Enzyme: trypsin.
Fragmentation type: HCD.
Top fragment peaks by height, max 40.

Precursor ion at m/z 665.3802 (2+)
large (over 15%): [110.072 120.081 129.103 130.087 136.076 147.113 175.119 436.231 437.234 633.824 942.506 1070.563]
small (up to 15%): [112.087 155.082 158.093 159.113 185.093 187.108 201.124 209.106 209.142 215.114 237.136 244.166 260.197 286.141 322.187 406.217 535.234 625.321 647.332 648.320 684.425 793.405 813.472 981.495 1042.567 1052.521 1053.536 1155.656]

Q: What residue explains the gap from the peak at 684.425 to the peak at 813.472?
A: A residue mass of 129.043, that of glutamate (E), matches the observed gap of 129.047.

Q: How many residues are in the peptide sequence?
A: 11 residues long.

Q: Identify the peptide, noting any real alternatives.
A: RFPIGLEEQIK
Confidence: 99%

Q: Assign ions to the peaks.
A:
  129.10 y1-H2O
  120.08 F immonium
  147.11 y1
  1070.56 b9
  130.09 y1-NH3
  942.51 b8
  813.47 b7
  1155.66 y10-H2O
  1053.54 b9-NH3
  260.20 y2
  684.43 b6
  112.09 R-NH3 immonium
  1042.57 a9

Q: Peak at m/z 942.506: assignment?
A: Peak at m/z 942.506, assigned b8: the first 8 residues (RFPIGLEE), charge 1+.

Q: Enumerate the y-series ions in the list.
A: y1 and y2.

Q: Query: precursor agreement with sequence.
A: m/z (calc) = 665.3799; error = +0.5 ppm.

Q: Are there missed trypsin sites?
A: 1 found, after R1.